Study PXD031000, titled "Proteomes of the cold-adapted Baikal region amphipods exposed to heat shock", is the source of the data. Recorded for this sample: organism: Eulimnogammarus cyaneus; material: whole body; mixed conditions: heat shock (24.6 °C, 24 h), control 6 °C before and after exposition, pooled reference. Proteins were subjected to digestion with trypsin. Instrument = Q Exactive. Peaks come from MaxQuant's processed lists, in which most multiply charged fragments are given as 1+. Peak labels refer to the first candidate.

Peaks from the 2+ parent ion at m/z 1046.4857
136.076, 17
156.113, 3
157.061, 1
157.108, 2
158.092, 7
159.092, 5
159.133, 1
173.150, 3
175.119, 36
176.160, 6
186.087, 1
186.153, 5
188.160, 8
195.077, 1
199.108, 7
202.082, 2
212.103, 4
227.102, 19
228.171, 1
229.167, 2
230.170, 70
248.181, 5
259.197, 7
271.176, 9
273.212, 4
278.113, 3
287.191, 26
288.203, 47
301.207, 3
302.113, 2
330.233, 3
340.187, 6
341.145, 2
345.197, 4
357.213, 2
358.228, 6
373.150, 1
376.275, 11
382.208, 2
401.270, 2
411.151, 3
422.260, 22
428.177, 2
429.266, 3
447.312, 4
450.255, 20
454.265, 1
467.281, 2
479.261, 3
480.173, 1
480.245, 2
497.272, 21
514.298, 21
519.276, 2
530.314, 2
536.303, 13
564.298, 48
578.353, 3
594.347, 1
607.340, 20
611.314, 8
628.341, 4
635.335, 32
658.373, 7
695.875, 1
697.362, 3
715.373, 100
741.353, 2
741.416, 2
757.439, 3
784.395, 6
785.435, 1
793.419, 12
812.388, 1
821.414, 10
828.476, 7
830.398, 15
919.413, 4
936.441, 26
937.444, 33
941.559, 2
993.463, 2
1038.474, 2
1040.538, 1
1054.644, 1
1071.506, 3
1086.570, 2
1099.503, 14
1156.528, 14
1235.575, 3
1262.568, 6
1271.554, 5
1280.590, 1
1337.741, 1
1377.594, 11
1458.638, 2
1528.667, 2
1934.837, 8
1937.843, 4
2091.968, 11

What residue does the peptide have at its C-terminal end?
It is arginine (R).

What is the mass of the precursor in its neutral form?
The value is 2090.957 Da, the product of (m/z − 1.00728) and 2.

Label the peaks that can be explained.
{"175.119": "y(1) +R", "288.203": "y(2) +L", "514.298": "y(4) +PE", "628.341": "y(5) +N", "715.373": "y(6) +S", "830.398": "y(7) +N(+0.98)", "993.463": "y(8) +Y", "1156.528": "y(9) +Y", "1271.554": "y(10) +D", "1528.667": "y(12) +AW", "287.191": "b(1) +(+229.16)-G", "450.255": "b(2) +Y", "564.298": "b(3) +N", "635.335": "b(4) +A", "821.414": "b(5) +W", "936.441": "b(6) +D", "1099.503": "b(7) +Y", "1262.568": "b(8) +Y", "1377.594": "b(9) +N(+0.98)", "157.108": "y(1)-H2O", "158.092": "y(1)-NH3", "271.176": "y(2)-NH3", "497.272": "y(4)-NH3", "611.314": "y(5)-NH3", "697.362": "y(6)-H2O", "812.388": "y(7)-H2O", "919.413": "b(6)-NH3", "259.197": "a(1)", "422.260": "a(2)", "536.303": "a(3)", "607.340": "a(4)", "793.419": "a(5)", "1071.506": "a(7)", "2091.968": "precursor", "186.087": "int(NA)", "199.108": "int(PE-CO)", "202.082": "int(SN)", "212.103": "int(NP)", "227.102": "int(PE)", "278.113": "int(YN)", "302.113": "int(WD)", "340.187": "int(PEL)", "341.145": "int(NPE)", "373.150": "int(AWD)", "428.177": "int(SNPE)", "480.173": "int(YN(+0.98)SN)", "136.076": "imm(Y)", "159.092": "imm(W)", "230.170": "whole tag"}

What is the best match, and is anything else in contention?
(+229.16)-GYNAWDYYN(+0.98)SNPELR (high)

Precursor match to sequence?
We calculate m/z 1046.4841, so the error is +1.5 ppm.

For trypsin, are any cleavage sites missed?
Count: 0.